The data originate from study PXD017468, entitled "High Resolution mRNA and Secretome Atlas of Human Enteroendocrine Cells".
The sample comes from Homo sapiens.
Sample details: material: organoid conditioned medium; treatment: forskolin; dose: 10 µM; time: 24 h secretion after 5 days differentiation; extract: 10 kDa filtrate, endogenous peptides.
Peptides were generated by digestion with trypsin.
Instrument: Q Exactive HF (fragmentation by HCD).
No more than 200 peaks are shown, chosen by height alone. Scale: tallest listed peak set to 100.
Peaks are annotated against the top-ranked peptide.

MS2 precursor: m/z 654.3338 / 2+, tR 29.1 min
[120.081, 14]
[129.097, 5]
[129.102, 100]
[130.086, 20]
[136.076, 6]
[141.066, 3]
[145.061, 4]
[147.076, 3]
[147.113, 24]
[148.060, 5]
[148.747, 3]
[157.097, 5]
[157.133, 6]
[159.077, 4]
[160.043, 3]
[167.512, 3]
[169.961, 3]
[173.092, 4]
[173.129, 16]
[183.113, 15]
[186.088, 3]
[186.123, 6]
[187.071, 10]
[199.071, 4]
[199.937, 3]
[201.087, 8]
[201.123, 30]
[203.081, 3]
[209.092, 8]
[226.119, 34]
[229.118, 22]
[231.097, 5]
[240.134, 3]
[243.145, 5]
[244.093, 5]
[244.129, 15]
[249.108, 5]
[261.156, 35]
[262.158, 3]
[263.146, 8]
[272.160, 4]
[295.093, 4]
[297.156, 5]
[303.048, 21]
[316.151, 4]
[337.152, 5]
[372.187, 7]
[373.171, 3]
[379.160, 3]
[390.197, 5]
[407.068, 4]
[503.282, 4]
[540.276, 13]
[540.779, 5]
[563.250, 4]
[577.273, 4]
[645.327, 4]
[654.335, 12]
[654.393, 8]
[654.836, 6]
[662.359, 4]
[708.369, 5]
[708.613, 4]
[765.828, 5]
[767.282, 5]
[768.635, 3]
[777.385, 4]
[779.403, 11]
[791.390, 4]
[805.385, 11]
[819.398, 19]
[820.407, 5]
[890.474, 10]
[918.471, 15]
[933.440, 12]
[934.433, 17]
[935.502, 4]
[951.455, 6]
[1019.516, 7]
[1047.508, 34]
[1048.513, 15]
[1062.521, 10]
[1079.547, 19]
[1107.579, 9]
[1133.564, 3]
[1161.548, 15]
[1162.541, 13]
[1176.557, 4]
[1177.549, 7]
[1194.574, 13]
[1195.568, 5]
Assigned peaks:
y1	147.113
y2	261.156
y3	390.197
y4	503.282
y7	935.502
y9	1079.547
y9 2+	540.276
y10	1194.574
b2	229.118
b3	316.151
b4	373.171
b7	805.385
b8	918.471
b9	1047.508
b10	1161.548
y1-H2O	129.102
y1-NH3	130.086
y2-H2O	243.145
y2-NH3	244.129
y3-H2O	372.187
y9-NH3	1062.521
y10-H2O	1176.557
y10-NH3	1177.549
a2	201.123
a7	777.385
a8	890.474
a9	1019.516
a10	1133.564
prec-H2O 2+	645.327
prec 2+	654.335
internal SG	145.061
internal EN	244.093
immonium F	120.081
y2 13C	262.158
y9 2+ 13C	540.779
prec 2+ 13C	654.836
b9 13C	1048.513
y10 13C	1195.568
Suggested sequence: LDSGFREIENK, 99%
Chemical formula: C56H90N16O20 | Calculated mass: 1306.6517 Da | Cleavages seen: 8 of 10 | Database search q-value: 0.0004 | Source protein: Polymeric immunoglobulin receptor (PIGR, P01833) | Position in protein: 587-597 | Observed mass: 1306.653 Da | Cleavage: one end was not made by the enzyme | Order taken from the database: F5-E7